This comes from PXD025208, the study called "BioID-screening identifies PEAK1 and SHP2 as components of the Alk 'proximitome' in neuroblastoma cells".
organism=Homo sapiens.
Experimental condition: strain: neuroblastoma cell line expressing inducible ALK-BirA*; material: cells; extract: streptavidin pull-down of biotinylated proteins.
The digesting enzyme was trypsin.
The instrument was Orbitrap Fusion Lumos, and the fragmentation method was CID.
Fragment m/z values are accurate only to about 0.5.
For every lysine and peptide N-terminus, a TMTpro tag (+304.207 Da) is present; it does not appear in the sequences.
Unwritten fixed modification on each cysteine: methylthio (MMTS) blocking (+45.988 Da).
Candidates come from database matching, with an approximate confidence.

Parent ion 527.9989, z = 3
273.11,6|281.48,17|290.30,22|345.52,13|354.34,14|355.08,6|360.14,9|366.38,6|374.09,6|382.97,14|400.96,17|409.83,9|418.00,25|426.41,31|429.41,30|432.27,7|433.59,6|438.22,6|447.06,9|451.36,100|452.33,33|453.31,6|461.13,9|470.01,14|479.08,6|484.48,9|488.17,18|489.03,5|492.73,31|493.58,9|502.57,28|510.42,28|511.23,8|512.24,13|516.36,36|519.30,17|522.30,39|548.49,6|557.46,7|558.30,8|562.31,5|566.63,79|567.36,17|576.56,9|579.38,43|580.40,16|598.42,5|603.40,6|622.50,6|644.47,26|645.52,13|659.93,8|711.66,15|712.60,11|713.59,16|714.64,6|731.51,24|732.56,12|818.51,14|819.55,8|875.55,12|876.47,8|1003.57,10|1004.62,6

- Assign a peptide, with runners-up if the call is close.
  * ILISSGQQK: 99%

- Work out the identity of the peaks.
  451.36 y1 +K
579.38 y2 +Q
290.30 y2++
354.34 y3++ +Q
382.97 y4++ +G
426.41 y5++ +S
470.01 y6++ +S
644.47 b3 +ILI
731.51 b4 +S
366.38 b4++
818.51 b5 +S
409.83 b5++
875.55 b6 +G
438.22 b6++
1003.57 b7 +Q
502.57 b7++
566.63 b8++ +Q
562.31 y2-NH3
400.96 b5-H2O++
429.41 b6-H2O++
557.46 b8-H2O++
522.30 p-H2O+++
452.33 y1 13C
580.40 y2 13C
645.52 b3 13C
732.56 b4 13C
819.55 b5 13C
876.47 b6 13C
1004.62 b7 13C

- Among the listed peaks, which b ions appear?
  b3, b4, b5, b6, b7 and b8.